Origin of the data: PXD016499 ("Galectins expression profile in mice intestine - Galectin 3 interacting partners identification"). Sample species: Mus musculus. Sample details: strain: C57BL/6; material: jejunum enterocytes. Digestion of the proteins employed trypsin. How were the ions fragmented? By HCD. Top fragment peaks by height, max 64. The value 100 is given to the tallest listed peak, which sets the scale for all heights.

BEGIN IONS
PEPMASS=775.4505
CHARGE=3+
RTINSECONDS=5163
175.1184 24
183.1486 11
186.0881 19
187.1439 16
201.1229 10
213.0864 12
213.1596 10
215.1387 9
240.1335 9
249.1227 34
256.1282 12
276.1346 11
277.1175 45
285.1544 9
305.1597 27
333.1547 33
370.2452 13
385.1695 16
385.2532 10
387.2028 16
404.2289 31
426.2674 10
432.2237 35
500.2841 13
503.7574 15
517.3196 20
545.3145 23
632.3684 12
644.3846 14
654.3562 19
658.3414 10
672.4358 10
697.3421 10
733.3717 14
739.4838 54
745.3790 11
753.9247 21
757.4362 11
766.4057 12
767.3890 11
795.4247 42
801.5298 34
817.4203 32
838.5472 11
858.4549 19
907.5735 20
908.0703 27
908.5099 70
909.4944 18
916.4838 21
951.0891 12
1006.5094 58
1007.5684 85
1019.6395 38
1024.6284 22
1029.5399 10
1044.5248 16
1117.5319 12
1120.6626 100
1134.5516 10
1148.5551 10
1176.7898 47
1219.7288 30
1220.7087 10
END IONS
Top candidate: FEFSPDPSKIPIKVPQLILR
Posterior probability: 0.90
Mods: none; Calculated mass: 2323.3304 Da; Intensity explained: 24%; Bond coverage: 8 of 19; From protein: Cytochrome P450 4B1 (Cyp4b1, Q64462); Position in protein: 474-493; Taxon: Mus musculus; Order not fixed by the main ion series: F1-E2, P5-D6, P7-I10, P11-K13, P15-L19
Ions assigned: y1+ 175.1184, a2+ 249.1227, b2+ 277.1175, y6++ 370.2452, y6+ 739.4838, y14++ 801.5298, y7+ 838.5472, y16++ 907.5735, y16++ 13C 908.0703, y17++ 951.0891, y18++ 1024.6284, b10+ 1148.5551, y10+ 1176.7898
Looks chimeric with: SAEKEISLWFQPEELVEYK (3+, m/z 775.73): b6+ 658.3414, b7+ 745.3790, b8+ 858.4549, y8+ 1006.5094